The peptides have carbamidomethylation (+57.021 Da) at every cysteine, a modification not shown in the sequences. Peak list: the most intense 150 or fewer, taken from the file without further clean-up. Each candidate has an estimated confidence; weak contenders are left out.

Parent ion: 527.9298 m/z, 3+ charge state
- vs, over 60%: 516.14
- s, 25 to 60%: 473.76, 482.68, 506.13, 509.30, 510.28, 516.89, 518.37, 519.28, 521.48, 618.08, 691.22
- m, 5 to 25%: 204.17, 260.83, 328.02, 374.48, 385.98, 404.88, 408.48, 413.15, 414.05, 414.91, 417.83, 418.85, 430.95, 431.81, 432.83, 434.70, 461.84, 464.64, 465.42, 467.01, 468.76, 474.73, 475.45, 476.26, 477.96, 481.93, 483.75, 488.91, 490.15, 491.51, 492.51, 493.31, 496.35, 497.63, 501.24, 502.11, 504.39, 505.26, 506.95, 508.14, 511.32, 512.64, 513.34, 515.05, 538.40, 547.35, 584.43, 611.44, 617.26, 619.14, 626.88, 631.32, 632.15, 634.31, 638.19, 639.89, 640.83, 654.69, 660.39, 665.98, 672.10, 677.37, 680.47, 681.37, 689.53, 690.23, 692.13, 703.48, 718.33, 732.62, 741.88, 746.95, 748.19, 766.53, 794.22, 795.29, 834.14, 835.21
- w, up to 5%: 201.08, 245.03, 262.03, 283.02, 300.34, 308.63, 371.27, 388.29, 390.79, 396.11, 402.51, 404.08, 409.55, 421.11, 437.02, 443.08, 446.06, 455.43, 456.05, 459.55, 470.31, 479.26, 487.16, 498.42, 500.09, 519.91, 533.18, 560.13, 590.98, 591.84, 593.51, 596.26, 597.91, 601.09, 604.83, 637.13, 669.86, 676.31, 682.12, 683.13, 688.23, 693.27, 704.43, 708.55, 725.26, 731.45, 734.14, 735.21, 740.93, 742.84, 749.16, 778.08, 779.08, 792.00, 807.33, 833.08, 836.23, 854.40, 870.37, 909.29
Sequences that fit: {"KVTGFTNSEEDAVGK": "99%"}
PTMs: none | Calculated monoisotopic mass: 1580.7682 Da | Matched intensity: 22% | Bond coverage: 7 of 14 | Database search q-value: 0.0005 | From protein: DJ-1/PfpI domain-containing protein (KP509_30G059300, A0A8T2R520) | Residues: 157-171 | Species: Ceratopteris richardii | Observed mass: 1580.768 Da
Identified fragments: 385.98 is b4 | 417.83 is y8^2+ or b8^2+ | 482.68 is b9^2+ | 488.91 is y5 | 515.05 is b5-18 | 516.14 is b5-17 or y10-18^2+ | 618.08 is y6 | 619.14 is y6 13C | 634.31 is b6 | 689.53 is b13^2+ | 718.33 is b14^2+ or y14-18^2+ | 746.95 is y7 | 748.19 is b7 | 749.16 is b7 13C | 834.14 is y8

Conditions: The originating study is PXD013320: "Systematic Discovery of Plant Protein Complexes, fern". organism=Ceratopteris richardii. Recorded for this sample: run type: fraction series; material: frond extract; extract: native extract, size exclusion chromatography. Proteolysis: trypsin. Analysis was carried out on Orbitrap Fusion. Fragment masses are of low resolution, good to about 0.5 m/z.